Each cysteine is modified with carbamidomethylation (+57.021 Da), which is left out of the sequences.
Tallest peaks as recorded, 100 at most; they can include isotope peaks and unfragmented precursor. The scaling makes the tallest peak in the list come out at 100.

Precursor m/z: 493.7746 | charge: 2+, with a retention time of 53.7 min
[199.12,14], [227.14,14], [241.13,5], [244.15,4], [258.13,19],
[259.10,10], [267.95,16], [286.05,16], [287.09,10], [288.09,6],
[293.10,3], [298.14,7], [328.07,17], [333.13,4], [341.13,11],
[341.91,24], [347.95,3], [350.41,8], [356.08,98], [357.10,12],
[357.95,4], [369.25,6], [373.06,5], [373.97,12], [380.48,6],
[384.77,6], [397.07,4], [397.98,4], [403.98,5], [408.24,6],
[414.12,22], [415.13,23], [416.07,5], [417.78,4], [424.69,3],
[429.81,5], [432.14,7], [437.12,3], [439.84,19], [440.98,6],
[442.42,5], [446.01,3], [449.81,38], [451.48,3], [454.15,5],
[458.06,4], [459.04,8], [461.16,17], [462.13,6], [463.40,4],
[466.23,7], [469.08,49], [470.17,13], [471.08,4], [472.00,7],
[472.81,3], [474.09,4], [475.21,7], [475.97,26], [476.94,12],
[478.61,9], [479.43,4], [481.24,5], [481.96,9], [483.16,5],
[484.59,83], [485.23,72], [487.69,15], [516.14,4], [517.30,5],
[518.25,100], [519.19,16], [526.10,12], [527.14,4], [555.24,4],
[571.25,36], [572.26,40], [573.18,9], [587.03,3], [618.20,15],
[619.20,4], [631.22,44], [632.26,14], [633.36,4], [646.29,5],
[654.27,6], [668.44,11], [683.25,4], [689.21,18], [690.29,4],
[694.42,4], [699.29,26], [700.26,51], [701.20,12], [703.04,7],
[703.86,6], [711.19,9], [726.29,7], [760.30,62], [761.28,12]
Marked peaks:
432.14 y3 +QER
618.20 y4 +W
689.21 y5 +A
760.30 y6 +A
227.14 b2 +LL
298.14 b3 +A
369.25 b4 +A
555.24 b5 +W
286.05 y2-H2O
414.12 y3-H2O
415.13 y3-NH3
199.12 a2
484.59 prec-H2O^2
416.07 y3-NH3 iso1
619.20 y4 iso1
690.29 y5 iso1
761.28 y6 iso1
ID: LLAAWQER
Conf.: firm, 98%
Alternative assignments: none found
Formula: C45H71N13O12; Theoretical neutral mass: 985.5345 Da; Mass error: +0.1 ppm; Cleavages seen: 4 of 7; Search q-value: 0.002; Protein match: Probable cyclic di-GMP phosphodiesterase PdeK (pdeK, P37649); Location: 486-493; Organism: Escherichia coli

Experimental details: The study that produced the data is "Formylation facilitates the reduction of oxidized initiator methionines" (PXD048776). The sample was obtained from Escherichia coli. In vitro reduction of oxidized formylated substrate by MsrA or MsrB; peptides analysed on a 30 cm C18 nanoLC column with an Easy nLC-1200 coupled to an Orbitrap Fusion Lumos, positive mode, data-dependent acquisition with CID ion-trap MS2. Recorded for this sample: method: C18 nanoLC, Orbitrap Fusion Lumos, positive mode, DDA CID. Proteins were cut into peptides with trypsin. Fragmentation was done with CID. Low-resolution MS/MS; allow 0.5 m/z on fragment masses.